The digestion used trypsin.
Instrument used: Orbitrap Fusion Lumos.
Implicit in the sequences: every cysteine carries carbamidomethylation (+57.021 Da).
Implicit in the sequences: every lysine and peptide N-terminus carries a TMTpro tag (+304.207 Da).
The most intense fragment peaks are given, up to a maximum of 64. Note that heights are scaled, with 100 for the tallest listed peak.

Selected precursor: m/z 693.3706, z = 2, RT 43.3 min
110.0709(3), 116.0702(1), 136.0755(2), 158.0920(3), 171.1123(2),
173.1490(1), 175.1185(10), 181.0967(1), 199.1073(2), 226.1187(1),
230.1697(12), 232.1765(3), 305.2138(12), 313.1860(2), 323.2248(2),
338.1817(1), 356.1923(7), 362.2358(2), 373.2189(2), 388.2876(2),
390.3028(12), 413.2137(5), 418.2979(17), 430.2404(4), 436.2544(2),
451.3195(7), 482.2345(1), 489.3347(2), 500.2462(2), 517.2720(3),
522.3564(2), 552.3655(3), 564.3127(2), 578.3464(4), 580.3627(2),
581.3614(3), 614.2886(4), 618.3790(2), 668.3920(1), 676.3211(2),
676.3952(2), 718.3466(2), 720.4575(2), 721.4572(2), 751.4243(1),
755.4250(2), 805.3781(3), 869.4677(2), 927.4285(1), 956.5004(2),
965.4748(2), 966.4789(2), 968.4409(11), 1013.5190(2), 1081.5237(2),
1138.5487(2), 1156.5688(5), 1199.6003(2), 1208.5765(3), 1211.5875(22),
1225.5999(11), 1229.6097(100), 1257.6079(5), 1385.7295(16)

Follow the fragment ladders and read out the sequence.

Precursor record: m/z 693.3706 | charge 2+ | neutral mass 1384.727 Da.

y series read C-terminus first; origin at water plus a proton (19.018):
y1 175.1185: +156.1007 = R
y3 373.2189: +198.1004 = a gap, perhaps P + T
y4 430.2404: +57.0215 = G
y5 517.2720: +87.0316 = S
y7 718.3466: +201.0746 = a gap, perhaps N + S
y8 805.3781: +87.0315 = S
y9 968.4409: +163.0628 = Y
Last y ion to whole peptide (MH+): 417.29 = L/I with the terminal +304.21

From the N-terminus, the b series, with one proton (1.007) as its origin:
b1 418.2979: +417.2906 = L/I with the terminal +304.21
b2 581.3614: +163.0635 = Y
b3 668.3920: +87.0306 = S
b4 755.4250: +87.0330 = S
b5 869.4677: +114.0427 = N
b6 956.5004: +87.0327 = S
b7 1013.5190: +57.0186 = G
From the last b ion up to MH+ less water: 354.20 = unidentified residues

These steps get as far as LYSSNSG(198.1004 Da)R, leaving the gaps open. Any L could be I.

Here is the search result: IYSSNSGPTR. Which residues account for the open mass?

198.1004: PT, 198.100 by calculation
Whole peptide: calculated 1384.727 Da, measured 1384.727.

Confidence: almost certain, 99%
Interpreted peaks: 418.2979 b1, 1385.7295 prec, 390.3028 a1, 305.2138 cleaved tag, 968.4409 y9, 175.1185 y1, 356.1923 y3-NH3, 413.2137 y4-NH3, 430.2404 y4, 614.2886 y6-NH3, 805.3781 y8, 581.3614 b2, 158.0920 y1-NH3, 517.2720 y5, 718.3466 y7, 1013.5190 b7, 500.2462 y5-NH3, 869.4677 b5, 755.4250 b4, 956.5004 b6, 373.2189 y3, 136.0755 imm. Y, 668.3920 b3